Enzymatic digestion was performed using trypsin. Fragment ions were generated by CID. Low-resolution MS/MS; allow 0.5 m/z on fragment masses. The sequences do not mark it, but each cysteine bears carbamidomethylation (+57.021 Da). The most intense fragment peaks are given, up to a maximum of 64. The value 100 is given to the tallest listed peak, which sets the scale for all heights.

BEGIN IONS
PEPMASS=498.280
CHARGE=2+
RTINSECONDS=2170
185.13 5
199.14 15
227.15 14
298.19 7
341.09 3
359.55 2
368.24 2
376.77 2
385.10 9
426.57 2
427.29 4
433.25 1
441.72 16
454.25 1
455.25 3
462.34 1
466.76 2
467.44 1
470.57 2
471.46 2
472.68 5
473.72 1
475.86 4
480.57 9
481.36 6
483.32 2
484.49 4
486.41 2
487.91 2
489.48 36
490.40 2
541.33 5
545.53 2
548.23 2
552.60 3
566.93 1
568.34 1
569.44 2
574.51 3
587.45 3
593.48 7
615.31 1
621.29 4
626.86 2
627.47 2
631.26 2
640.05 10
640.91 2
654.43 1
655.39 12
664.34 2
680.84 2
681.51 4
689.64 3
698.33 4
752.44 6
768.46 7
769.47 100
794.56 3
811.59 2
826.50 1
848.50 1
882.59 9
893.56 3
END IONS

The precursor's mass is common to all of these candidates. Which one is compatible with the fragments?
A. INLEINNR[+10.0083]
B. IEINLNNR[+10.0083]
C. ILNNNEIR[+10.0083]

Choice C, ILNNNEIR[+10.0083]. Ion matches (b and y): 9 for A, 7 for B and 15 for C.

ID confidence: 0.99
Peak annotations: 185.13 = y1 | 199.14 = a2 | 227.15 = b2 | 298.19 = y2 | 385.10 = y6(2+) | 427.29 = y3 | 441.72 = y7(2+) | 455.25 = b4 | 489.48 = p-H2O(2+) | 569.44 = b5 | 655.39 = y5 | 698.33 = b6 | 752.44 = y6-NH3 | 769.47 = y6 | 811.59 = b7 | 882.59 = y7